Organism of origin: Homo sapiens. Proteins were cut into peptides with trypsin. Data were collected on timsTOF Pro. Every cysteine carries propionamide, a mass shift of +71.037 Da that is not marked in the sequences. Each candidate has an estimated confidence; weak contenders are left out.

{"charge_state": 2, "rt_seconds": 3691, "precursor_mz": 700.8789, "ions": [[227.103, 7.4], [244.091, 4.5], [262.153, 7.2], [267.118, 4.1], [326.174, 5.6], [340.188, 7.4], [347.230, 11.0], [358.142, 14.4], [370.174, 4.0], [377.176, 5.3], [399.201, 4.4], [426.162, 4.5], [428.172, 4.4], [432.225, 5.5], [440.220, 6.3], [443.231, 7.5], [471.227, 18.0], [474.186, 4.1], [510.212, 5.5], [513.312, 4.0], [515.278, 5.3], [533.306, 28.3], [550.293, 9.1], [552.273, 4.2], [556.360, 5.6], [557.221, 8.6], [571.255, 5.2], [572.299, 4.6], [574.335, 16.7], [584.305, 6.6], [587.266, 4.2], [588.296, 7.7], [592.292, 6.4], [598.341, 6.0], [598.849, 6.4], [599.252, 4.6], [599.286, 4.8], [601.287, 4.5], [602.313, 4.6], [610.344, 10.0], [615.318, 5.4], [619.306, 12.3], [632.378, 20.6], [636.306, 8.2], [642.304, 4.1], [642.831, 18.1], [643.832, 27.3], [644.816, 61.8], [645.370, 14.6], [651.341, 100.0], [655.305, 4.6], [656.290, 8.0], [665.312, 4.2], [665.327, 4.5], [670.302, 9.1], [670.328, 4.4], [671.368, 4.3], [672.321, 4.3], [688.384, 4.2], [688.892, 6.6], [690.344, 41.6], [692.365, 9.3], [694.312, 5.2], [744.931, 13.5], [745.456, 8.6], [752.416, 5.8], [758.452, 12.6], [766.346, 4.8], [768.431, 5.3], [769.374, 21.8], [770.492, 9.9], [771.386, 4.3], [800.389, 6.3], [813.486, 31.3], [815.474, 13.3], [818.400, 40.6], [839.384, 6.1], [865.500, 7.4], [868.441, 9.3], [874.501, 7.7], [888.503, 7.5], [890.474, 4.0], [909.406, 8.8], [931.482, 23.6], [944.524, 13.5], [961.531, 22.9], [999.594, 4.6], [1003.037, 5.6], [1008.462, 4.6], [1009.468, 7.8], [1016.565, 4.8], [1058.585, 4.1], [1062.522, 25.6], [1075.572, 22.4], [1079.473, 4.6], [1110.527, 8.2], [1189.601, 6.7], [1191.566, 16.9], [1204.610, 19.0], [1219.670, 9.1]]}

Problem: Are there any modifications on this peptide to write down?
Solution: No modifications to list.

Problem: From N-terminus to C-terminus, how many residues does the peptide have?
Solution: Its length is 12 residues.

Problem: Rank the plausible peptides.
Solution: VPENSEIVWSIK
Probability: 99%

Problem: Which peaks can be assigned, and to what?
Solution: 347.230 is y3 +SIK | 533.306 is y4 +W | 632.378 is y5 +V | 745.456 is y6 +I | 874.501 is y7 +E | 961.531 is y8 +S | 1075.572 is y9 +N | 1204.610 is y10 +E | 651.341 is y11++ +P | 326.174 is b3 +VPE | 440.220 is b4 +N | 656.290 is b6 +SE | 769.374 is b7 +I | 868.441 is b8 +V | 944.524 is y8-NH3 | 642.831 is y11-NH3++ | 510.212 is b5-NH3 | 692.365 is prec-NH3++ | 557.221 is PENSE internal | 670.302 is PENSEI internal

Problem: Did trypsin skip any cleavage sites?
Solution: The peptide contains none.

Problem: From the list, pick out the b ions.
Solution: b3, b4, b6, b7 and b8.